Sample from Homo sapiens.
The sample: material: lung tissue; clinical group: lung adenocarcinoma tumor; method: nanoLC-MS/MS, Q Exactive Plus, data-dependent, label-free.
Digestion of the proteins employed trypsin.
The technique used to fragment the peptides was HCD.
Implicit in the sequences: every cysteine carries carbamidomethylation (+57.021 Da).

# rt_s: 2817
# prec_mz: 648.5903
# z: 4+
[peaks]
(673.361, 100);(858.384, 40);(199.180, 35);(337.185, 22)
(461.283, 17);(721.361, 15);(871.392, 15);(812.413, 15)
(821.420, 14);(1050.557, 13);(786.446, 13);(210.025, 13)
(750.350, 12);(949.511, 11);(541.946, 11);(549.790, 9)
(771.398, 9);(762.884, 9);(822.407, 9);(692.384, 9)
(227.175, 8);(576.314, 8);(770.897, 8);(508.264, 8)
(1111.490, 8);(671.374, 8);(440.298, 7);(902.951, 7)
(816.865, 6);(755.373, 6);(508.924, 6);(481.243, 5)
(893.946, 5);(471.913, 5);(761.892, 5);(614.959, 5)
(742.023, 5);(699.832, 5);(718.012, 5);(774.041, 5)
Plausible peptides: {"RAIVHDNKDGTYAVTYIPDKTGR with an M+1 precursor": "probable"}
Modified residues: none
Formula: C113H180N34O36
Share of listed intensity explained: 57%
Bond coverage: 10 of 22
Protein match: Filamin-B (FLNB, O75369)
Species: Homo sapiens
Observed mass: 2590.332 Da (M+1 peak)
Residues whose order the peaks leave open: R1-V4, H5-D6, N7-D9, G10-A13, K20-R23
Explained peaks:
mz,ion
673.361,y6
337.185,y6²⁺
461.283,y4
721.361,b13²⁺
812.413,b15-H2O²⁺
821.420,b15²⁺
1050.557,y9
786.446,y7
949.511,y8
771.398,y14²⁺
762.884,y14-NH3²⁺
692.384,b6
576.314,y5
770.897,b14²⁺
440.298,b4
902.951,b16²⁺
481.243,b13³⁺
893.946,b16-H2O²⁺
761.892,b14-H2O²⁺